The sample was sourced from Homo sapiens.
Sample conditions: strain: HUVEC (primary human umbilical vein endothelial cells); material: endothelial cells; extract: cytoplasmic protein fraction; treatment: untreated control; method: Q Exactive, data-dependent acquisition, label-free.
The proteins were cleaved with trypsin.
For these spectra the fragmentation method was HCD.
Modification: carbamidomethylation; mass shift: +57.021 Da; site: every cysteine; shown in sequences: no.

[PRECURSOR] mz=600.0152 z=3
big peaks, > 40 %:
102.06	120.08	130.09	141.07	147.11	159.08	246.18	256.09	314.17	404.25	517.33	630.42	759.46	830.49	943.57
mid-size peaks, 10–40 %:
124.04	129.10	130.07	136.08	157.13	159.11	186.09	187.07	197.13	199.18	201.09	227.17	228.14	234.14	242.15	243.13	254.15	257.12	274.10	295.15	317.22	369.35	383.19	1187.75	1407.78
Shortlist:
* GESVQGALILAELLSAVK (99%)
Mods: none
Elemental formula: C80H140N20O26
From protein: Transmembrane protein 87A (TMEM87A, Q8NBN3)
Position in protein: 287-304
Matched peaks: 147.11 [y1 +K] | 246.18 [y2 +V] | 317.22 [y3 +A] | 159.11 [y3^2] | 404.25 [y4 +S] | 517.33 [y5 +L] | 630.42 [y6 +L] | 759.46 [y7 +E] | 830.49 [y8 +A] | 943.57 [y9 +L] | 187.07 [b2 +GE] | 274.10 [b3 +S] | 129.10 [y1-H2O] | 130.09 [y1-NH3] | 256.09 [b3-H2O] | 159.08 [a2] | 186.09 [QG internal] | 199.18 [LI-CO internal] | 201.09 [AE internal] | 227.17 [LI internal] | 228.14 [VQ internal] | 242.15 [GAL internal] | 243.13 [EL internal] | 257.12 [QGA internal] | 314.17 [LAE internal] | 102.06 [imm. E]